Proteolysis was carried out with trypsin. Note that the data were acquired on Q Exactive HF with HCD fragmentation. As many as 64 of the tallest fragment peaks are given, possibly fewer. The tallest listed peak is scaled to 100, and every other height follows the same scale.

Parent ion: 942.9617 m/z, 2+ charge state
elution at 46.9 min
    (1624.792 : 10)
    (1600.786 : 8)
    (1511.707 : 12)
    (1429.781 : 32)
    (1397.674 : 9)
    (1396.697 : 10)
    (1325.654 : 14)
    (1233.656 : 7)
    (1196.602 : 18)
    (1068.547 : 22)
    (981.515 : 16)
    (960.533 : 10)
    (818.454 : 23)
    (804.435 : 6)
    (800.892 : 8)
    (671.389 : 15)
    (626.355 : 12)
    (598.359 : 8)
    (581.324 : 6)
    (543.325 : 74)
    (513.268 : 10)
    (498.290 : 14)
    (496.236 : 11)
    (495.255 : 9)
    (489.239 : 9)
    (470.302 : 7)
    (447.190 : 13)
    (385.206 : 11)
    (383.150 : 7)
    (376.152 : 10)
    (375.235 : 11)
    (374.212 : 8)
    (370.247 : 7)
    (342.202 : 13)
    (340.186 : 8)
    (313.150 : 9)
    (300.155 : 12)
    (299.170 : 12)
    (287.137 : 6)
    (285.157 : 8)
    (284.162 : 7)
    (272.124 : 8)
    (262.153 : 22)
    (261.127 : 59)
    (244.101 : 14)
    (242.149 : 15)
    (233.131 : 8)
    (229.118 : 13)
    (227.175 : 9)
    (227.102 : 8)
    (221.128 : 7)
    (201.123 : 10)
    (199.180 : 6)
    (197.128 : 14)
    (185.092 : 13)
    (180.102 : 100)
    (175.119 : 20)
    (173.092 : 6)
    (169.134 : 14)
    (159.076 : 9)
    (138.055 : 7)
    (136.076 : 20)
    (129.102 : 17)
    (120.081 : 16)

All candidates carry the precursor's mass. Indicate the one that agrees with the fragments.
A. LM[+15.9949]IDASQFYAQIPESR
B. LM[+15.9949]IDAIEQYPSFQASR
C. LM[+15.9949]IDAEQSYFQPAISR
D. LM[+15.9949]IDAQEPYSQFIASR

C fits best. Count the b and y ions that match: 10 for A, 9 for B, 16 for C and 10 for D.

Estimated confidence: 99%
Peak identities:
ion	m/z
imm F	120.081
imm Y	136.076
y1	175.119
b2-CH4SO	197.128
int. IS	201.123
int. ID	229.118
a2	233.131
b2	261.127
y2	262.153
int. IDA	300.155
b3	374.212
y3	375.235
int. M[+15.9949]ID	376.152
int. M[+15.9949]IDA	447.190
b4	489.239
y5	543.325
y6	671.389
y7	818.454
y8	981.515
y9	1068.547
y10	1196.602
y11	1325.654
y12	1396.697
y13	1511.707
y14	1624.792